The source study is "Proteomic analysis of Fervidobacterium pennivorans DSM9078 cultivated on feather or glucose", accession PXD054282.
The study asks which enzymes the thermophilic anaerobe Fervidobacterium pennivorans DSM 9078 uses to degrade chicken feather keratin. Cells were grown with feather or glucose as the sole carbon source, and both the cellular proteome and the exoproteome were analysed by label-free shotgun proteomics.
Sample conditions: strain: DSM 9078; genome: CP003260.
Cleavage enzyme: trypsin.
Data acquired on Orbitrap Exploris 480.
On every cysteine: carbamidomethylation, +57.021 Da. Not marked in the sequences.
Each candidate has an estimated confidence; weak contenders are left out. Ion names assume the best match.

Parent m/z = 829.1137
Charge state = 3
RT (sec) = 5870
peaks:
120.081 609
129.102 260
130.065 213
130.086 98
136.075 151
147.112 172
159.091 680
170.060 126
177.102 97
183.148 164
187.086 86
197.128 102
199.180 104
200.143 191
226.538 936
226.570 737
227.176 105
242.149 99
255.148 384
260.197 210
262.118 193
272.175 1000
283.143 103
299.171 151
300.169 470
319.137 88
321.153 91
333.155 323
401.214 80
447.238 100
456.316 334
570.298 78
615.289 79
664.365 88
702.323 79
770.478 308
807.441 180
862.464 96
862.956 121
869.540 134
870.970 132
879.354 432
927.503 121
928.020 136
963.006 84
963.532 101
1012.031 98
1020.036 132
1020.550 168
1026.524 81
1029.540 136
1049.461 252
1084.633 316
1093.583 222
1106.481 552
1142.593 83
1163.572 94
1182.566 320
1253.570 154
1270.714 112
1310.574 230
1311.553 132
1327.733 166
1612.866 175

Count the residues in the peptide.
Number of residues: 22.

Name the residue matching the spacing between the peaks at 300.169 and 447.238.
Gap 147.069: phenylalanine (F), residue mass 147.068.

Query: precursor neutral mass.
2484.319 Da, where the mass equals 3 times (m/z − 1.00728).

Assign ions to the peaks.
120.08	imm. F
129.10	y1-H2O
130.09	y1-NH3
147.11	y1
159.09	imm. W
197.13	int(PV)
242.15	int(LQ)
260.20	y2
262.12	int(FN)
272.18	a2
299.17	int(NAL)
300.17	b2
333.16	int(FNA)
447.24	b3
456.32	y4
615.29	b5-NH3
664.37	y12^2+
770.48	y7
862.46	y16-NH3^2+
869.54	y8
870.97	y16^2+
927.50	y17^2+
1020.04	y19^2+
1084.63	y10
1093.58	y20^2+
1270.71	y11
1327.73	y12
1612.87	y15

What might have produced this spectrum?
  WLFNALQGDLGWSQVGKEPVLK (near certain)